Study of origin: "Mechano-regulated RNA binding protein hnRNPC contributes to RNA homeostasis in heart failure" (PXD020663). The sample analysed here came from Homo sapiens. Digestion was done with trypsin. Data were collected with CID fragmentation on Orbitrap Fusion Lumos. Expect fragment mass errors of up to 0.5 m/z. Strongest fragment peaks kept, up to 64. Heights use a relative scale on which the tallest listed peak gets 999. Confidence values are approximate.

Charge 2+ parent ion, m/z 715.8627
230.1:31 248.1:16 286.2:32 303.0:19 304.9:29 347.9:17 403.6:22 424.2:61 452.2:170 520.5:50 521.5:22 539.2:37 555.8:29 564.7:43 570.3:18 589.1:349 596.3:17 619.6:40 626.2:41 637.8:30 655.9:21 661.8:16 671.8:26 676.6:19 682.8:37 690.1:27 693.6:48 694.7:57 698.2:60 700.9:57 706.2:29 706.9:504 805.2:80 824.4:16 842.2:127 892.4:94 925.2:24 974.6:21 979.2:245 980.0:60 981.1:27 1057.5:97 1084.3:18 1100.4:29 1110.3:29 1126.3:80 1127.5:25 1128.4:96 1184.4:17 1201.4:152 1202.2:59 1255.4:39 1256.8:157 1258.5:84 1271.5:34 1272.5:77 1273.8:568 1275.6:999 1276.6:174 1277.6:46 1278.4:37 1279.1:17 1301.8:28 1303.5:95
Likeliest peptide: (+304.21)-FSSSETNAQR
How sure: 0.99
Other possibilities: none
Modified residues: a TMTpro tag on the N-terminus | Explained intensity: 35% | Bonds covered: 6 of 9 | Organism: Homo sapiens | Measured neutral mass: 1429.711 Da | Stretches of unproven order: S4-E5, T6-N7, Q9-R10
Labelled peaks: 303.0 [y2 +QR], 589.1 [y5 +TNA], 805.2 [y7 +SE], 892.4 [y8 +S], 979.2 [y9 +S], 452.2 [b1 +(+304.21)-F], 539.2 [b2 +S], 626.2 [b3 +S], 842.2 [b5 +SE], 1057.5 [b7 +TN], 1128.4 [b8 +A], 824.4 [b5-H2O], 1110.3 [b8-H2O], 424.2 [a1], 1100.4 [a8], 706.9 [prec-H2O++]